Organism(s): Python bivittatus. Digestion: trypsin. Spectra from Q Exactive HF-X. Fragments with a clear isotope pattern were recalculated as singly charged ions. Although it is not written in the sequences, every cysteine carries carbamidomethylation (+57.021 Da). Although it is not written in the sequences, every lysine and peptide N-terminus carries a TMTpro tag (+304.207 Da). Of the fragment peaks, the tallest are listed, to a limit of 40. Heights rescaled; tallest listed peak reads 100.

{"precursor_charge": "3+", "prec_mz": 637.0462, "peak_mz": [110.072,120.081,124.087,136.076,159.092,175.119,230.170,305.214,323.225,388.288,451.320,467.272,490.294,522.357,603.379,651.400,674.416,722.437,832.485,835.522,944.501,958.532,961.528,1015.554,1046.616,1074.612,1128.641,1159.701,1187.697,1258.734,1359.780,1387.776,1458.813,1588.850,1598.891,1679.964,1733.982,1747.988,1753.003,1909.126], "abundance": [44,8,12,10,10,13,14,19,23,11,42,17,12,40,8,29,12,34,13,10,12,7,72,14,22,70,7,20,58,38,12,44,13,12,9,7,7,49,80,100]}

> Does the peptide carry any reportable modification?
Nope.

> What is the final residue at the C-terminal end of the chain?
Lysine, i.e. K.

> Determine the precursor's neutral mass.
Take the m/z, subtract 1.00728, multiply what remains by 3, and you get 1908.117 Da.

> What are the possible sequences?
REIEELLAEAK
Confidence: 99%

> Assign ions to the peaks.
* 305.214 = whole tag
* 451.320 = y1
* 522.357 = y2
* 651.400 = y3
* 722.437 = y4
* 832.485 = b4
* 835.522 = y5
* 944.501 = b5-NH3
* 961.528 = b5
* 1046.616 = a6
* 1074.612 = b6
* 1159.701 = a7
* 1187.697 = b7
* 1258.734 = b8
* 1359.780 = a9
* 1387.776 = b9
* 1458.813 = b10
* 1909.126 = parent

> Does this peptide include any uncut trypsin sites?
Missed sites: 1, after R1.

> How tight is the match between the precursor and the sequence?
Computed m/z 637.0465, giving -0.5 ppm error.